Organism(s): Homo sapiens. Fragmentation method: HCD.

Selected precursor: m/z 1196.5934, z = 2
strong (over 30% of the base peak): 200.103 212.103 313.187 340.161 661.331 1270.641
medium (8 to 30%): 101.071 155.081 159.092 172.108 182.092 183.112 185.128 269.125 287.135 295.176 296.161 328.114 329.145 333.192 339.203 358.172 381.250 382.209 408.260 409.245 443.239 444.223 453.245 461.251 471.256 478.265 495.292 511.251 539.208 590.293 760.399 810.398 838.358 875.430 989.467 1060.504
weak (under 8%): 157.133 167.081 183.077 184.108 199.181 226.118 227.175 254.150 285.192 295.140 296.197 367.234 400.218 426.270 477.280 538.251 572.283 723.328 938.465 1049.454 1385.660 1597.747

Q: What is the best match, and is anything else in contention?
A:
* QALLSAPNPDDPLANDVAEQWK: 99%

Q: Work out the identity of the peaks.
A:
333.192 y2 +WK
461.251 y3 +Q
590.293 y4 +E
661.331 y5 +A
760.399 y6 +V
875.430 y7 +D
989.467 y8 +N
1060.504 y9 +A
1270.641 y11 +PL
1385.660 y12 +D
1597.747 y14 +PD
200.103 b2 +QA
313.187 b3 +L
426.270 b4 +L
443.239 y3-H2O
444.223 y3-NH3
572.283 y4-H2O
182.092 b2-H2O
183.077 b2-NH3
295.176 b3-H2O
296.161 b3-NH3
408.260 b4-H2O
409.245 b4-NH3
495.292 b5-H2O
101.071 a1
172.108 a2
285.192 a3
157.133 internal-AL-CO
184.108 internal-PN-CO
185.128 internal-AL
199.181 internal-LL-CO
212.103 internal-PN
227.175 internal-LL
328.114 internal-PDD
329.145 internal-NDV
511.251 internal-PLAND
538.251 internal-PDDPL
539.208 internal-PNPDD
159.092 immonium W

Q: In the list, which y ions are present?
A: y2, y3, y4, y5, y6, y7, y8, y9, y11, y12 and y14.

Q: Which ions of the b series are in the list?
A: b2, b3 and b4.

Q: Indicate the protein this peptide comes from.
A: Ubiquitin-conjugating enzyme E2 N (UBE2N, P61088), residues 109 to 130.

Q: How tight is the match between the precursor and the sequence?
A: Calc. m/z 1196.5926, error +0.7 ppm.